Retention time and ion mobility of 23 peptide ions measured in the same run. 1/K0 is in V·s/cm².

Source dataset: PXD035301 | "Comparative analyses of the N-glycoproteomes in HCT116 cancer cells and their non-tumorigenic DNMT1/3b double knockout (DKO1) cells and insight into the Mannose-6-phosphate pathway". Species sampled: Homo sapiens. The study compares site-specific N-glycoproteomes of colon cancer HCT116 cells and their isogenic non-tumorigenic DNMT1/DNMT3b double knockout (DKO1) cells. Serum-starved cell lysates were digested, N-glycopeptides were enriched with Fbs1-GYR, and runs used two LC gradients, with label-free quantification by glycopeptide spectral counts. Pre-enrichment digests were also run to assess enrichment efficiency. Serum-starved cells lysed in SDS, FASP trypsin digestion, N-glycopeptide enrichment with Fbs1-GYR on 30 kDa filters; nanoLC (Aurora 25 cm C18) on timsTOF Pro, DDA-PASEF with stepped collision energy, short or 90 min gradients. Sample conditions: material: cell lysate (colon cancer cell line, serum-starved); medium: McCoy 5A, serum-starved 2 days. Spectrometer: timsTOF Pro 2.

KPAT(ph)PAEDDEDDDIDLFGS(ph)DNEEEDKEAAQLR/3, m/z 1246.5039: 36.6 min, 1/K0 1.110
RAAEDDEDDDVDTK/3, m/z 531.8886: 7.0 min, 1/K0 0.753
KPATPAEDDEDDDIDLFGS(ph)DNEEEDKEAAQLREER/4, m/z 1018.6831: 31.9 min, 1/K0 1.067
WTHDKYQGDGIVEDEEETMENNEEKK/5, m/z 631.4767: 23.2 min, 1/K0 0.877
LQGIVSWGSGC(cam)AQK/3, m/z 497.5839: 27.0 min, 1/K0 0.778
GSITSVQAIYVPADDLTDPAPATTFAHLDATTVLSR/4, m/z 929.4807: 48.9 min, 1/K0 1.001
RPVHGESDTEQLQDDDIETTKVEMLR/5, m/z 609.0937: 25.0 min, 1/K0 0.856
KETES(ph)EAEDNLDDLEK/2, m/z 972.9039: 23.6 min, 1/K0 1.100
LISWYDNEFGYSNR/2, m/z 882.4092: 37.7 min, 1/K0 1.078
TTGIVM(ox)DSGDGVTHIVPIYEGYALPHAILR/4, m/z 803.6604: 42.6 min, 1/K0 1.072
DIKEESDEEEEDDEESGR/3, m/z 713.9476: 12.1 min, 1/K0 0.818
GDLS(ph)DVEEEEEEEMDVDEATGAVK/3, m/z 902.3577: 41.8 min, 1/K0 1.042
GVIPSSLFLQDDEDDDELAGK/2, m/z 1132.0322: 43.8 min, 1/K0 1.250
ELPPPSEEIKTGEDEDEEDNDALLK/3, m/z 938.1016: 30.5 min, 1/K0 0.984
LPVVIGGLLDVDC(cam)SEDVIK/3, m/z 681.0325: 49.2 min, 1/K0 0.914
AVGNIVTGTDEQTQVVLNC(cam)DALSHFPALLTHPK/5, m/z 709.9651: 45.0 min, 1/K0 0.910
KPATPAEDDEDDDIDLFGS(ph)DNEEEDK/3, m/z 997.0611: 33.2 min, 1/K0 0.993
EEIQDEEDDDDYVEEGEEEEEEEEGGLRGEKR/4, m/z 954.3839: 28.7 min, 1/K0 1.042
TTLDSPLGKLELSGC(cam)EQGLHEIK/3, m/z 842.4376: 34.8 min, 1/K0 1.104
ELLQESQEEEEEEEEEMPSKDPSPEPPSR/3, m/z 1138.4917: 27.5 min, 1/K0 1.050
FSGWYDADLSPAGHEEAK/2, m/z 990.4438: 29.2 min, 1/K0 1.154
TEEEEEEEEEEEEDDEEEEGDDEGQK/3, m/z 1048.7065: 17.6 min, 1/K0 0.966
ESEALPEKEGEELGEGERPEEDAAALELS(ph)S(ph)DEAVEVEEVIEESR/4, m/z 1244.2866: 48.8 min, 1/K0 0.990